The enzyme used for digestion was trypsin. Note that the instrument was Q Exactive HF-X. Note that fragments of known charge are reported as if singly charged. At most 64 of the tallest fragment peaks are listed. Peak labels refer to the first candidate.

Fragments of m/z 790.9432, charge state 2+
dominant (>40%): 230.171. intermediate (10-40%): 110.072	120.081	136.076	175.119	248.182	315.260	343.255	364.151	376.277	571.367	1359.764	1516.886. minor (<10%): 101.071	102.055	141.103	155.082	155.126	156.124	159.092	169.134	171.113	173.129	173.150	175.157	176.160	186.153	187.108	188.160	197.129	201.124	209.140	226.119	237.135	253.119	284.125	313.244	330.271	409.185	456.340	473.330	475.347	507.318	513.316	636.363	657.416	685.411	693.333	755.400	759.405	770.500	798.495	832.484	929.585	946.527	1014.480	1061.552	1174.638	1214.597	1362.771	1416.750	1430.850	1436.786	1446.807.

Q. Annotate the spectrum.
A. 376.277 y1 +K(tmt) | 507.318 y2 +M | 636.363 y3 +E | 343.255 b1 +(tmt)-I | 456.340 b2 +L | 571.367 b3 +D | 685.411 b4 +N | 798.495 b5 +L | 832.484 y5-64 | 946.527 y6-64 | 1061.552 y7-64 | 1174.638 y8-64 | 315.260 a1 | 657.416 a4 | 770.500 a5 | 102.055 immonium E | 230.171 tag ion

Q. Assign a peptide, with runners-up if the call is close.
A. (tmt)-ILDNLM(ox)EMK(tmt) (99%)

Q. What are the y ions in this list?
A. y1, y2 and y3.

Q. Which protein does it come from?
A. Sec1 family domain-containing protein 1 (SCFD1, Q8WVM8), residues 550 to 558.

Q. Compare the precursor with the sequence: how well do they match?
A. Calculation gives m/z 790.9432, hence an error of -0.1 ppm.

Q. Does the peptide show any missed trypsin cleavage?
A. No missed sites.